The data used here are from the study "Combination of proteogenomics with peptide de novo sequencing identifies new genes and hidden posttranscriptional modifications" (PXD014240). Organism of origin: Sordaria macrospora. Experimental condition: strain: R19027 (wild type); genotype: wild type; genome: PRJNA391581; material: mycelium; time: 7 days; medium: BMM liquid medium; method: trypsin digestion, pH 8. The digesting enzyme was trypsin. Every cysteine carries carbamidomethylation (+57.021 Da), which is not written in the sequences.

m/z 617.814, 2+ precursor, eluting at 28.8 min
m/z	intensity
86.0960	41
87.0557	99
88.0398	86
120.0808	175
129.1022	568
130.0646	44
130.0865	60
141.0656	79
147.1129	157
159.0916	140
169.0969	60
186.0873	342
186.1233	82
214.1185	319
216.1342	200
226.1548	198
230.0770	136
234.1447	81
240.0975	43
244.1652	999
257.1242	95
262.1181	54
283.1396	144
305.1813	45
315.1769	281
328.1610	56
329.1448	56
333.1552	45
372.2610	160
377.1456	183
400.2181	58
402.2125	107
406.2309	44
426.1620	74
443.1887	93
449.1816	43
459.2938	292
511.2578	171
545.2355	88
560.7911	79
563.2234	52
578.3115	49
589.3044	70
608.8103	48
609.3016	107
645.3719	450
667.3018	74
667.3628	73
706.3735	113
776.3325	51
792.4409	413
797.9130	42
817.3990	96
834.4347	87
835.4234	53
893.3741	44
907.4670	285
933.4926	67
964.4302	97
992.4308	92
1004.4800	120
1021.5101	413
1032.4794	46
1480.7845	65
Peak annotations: y(1) +K at 147.1129 | y(2) +P at 244.1652 | y(3) +K at 372.2610 | y(4) +S at 459.2938 | y(5) +W at 645.3719 | y(6) +F at 792.4409 | y(7) +D at 907.4670 | y(8) +N at 1021.5101 | y(8)(2+) at 511.2578 | y(9)(2+) +V at 560.7911 | y(10)(2+) +G at 589.3044 | b(3) +GGV at 214.1185 | b(4) +N at 328.1610 | b(5) +D at 443.1887 | b(7) +FW at 776.3325 | y(1)-H2O at 129.1022 | y(1)-NH3 at 130.0865 | y(2)-H2O at 226.1548 | y(8)-NH3 at 1004.4800 | b(5)-NH3 at 426.1620 | a(2) at 87.0557 | a(3) at 186.1233 | precursor-H2O(2+) at 608.8103 | precursor-NH3(2+) at 609.3016 | int(SK) at 216.1342 | int(ND) at 230.0770 | int(VND) at 329.1448 | int(NDF) at 377.1456 | int(WSK) at 402.2125 | int(DFW) at 449.1816 | int(NDFW) at 563.2234 | imm. D at 88.0398 | imm. F at 120.0808 | imm. W at 159.0916
Interpretation: GGVNDFWSKPK
ID confidence: 99%
Could also be: nothing close
Mods: none
Chemical formula: C57H83N15O16
Explained intensity: 72%
Protein match: Aldose 1-epimerase (SMACR_06243, A0A8S8ZRD0)
Organism: Sordaria macrospora
Measured neutral mass: 1233.613 Da
Probable second peptide in the scan: NAANFVGDKVQGATATASK (3+, m/z 617.32): b(2) at 186.0873 | y(2) at 234.1447 | b(3) at 257.1242 | y(3) at 305.1813 | y(4) at 406.2309 | y(6) at 578.3115 | y(8) at 706.3735 | y(9) at 834.4347